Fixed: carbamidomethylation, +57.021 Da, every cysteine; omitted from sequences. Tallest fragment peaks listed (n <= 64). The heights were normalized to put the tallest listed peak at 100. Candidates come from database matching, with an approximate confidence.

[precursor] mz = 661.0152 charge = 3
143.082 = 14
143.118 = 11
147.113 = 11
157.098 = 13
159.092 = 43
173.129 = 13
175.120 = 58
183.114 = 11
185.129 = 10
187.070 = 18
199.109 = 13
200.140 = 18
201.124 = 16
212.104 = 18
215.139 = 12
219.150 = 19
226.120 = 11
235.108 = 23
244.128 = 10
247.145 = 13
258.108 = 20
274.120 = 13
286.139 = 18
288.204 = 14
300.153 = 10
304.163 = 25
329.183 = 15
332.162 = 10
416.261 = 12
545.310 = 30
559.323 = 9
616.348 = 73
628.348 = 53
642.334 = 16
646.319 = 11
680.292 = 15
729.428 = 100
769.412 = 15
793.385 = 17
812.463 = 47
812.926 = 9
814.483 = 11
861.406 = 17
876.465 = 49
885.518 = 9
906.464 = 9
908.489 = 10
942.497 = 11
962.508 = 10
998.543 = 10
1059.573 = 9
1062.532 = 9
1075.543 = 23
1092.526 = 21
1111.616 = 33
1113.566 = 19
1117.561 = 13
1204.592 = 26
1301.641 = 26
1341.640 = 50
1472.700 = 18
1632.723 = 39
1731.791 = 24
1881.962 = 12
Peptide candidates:
- VGSIAIVHETLSQNLDER (high, 99%)
Modifications: none
Monoisotopic mass: 1980.0276 Da
Precursor mass error: -1.9 ppm
Backbone bonds with an ion: 11 of 17
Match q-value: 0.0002
Protein: histidine kinase (pdtaS, A0ABY3YZT8)
Protein's organism: Streptomyces rimosus
Peaks accounted for: 175.120 (y1); 1341.640 (y11); 1204.592 (y10); 304.163 (y2); 1075.543 (y9); 861.406 (y7); 157.098 (b2); 1881.962 (y17); 226.120 (b3-H2O); 646.319 (y5); 244.128 (b3); 812.926 (y14++)

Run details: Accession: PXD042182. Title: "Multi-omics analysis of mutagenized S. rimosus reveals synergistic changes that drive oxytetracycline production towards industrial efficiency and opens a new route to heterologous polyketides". Sample species: Streptomyces rimosus subsp. rimosus. Recorded for this sample: material: cells. Proteins were subjected to digestion with trypsin. The instrument used was Q Exactive HF. Peaks come from MaxQuant's processed lists, in which most multiply charged fragments are given as 1+.